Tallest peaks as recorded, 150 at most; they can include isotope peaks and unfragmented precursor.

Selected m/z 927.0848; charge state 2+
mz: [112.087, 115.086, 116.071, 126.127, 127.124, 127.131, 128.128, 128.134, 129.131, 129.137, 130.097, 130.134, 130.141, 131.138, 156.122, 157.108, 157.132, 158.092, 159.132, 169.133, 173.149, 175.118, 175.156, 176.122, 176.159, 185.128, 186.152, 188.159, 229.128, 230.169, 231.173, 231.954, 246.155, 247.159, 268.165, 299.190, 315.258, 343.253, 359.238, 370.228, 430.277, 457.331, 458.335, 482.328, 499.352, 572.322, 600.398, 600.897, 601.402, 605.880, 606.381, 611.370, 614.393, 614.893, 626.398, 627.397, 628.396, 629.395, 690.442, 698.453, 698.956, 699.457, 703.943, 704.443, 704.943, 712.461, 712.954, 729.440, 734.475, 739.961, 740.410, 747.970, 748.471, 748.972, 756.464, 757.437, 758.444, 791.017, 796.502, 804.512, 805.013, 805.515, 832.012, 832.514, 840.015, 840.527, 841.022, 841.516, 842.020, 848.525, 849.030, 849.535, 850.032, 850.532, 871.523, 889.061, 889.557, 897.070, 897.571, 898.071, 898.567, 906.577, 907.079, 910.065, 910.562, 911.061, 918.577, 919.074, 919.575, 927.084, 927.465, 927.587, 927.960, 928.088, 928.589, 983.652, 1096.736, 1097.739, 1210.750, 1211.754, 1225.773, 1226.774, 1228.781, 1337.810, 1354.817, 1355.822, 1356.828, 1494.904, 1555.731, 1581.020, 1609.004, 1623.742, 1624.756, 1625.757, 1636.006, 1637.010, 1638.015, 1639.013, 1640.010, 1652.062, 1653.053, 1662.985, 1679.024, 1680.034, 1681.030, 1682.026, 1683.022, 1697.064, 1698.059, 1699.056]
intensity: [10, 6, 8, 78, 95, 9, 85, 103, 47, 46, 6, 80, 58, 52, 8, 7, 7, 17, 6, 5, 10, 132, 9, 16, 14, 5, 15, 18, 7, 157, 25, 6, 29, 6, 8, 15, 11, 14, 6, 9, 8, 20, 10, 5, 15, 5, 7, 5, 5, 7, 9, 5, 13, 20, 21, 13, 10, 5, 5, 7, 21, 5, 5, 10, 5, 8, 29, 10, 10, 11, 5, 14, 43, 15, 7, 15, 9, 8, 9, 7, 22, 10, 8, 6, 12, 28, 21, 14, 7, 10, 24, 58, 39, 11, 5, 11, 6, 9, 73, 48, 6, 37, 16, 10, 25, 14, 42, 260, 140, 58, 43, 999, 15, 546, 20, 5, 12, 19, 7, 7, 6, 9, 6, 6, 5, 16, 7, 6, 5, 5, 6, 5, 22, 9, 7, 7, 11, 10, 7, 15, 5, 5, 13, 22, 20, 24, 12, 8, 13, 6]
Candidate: [+229.1629]-LREELK[+229.1629]PVALAR
Assignment confidence: 99%
Elemental formula: C78[13C]8H151N21[15N]2O21; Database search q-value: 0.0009; Protein: Lipoamide acyltransferase component of branched-chain alpha-keto acid dehydrogenase complex, mitochondrial (Dbt, P53395); Residues the ladder does not order: P7-V8
Peak assignments: y1 at 175.118 | y2 at 246.155 | y3 at 359.238 | y4 at 430.277 | y6 at 626.398 | y7 at 983.652 | y8 at 1096.736 | y9 at 1225.773 | y10 at 1354.817 | b1 at 343.253 | b2 at 499.352 | b4 at 757.437 | b6²⁺ at 614.393 | b9²⁺ at 747.970 | b10²⁺ at 804.512 | y1-H2O at 157.108 | y1-NH3 at 158.092 | y2-NH3 at 229.128 | b2-NH3 at 482.328 | b3-NH3 at 611.370 | b4-NH3 at 740.410 | b6-NH3 at 1210.750 | b6-NH3²⁺ at 605.880 | b8-NH3²⁺ at 703.943 | a1 at 315.258 | a3 at 600.398 | a4 at 729.440 | precursor-NH3²⁺ at 918.577 | precursor²⁺ at 927.084 | internal-PVA at 268.165 | immonium R-NH3 at 112.087 | tag ion at 230.169 | reporter ion at 126.127 | reporter ion at 127.124 | reporter ion at 127.131 | reporter ion at 128.128 | reporter ion at 128.134 | reporter ion at 129.131 | reporter ion at 129.137 | reporter ion at 130.134 | reporter ion at 130.141 | reporter ion at 131.138 | y1 isotope at 176.122 | tag ion isotope at 231.173 | y2 isotope at 247.159 | a3 isotope at 601.402 | b6-NH3²⁺ isotope at 606.381 | b6²⁺ isotope at 614.893 | y6 isotope at 627.397 | y6 2nd isotope at 628.396 | y6 3rd isotope at 629.395 | b4 isotope at 758.444 | b6-NH3 isotope at 1211.754

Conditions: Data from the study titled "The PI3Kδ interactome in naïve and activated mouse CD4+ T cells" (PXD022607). The sample was taken from Mus musculus. Recorded for this sample: material: CD4+ T cell blasts; extract: streptavidin affinity purification; mixed: p110δ-AviTag vs control pull-down, unstimulated vs TCR-stimulated. Proteins were cut into peptides with trypsin. Instrument and fragmentation method: Q Exactive Plus, HCD.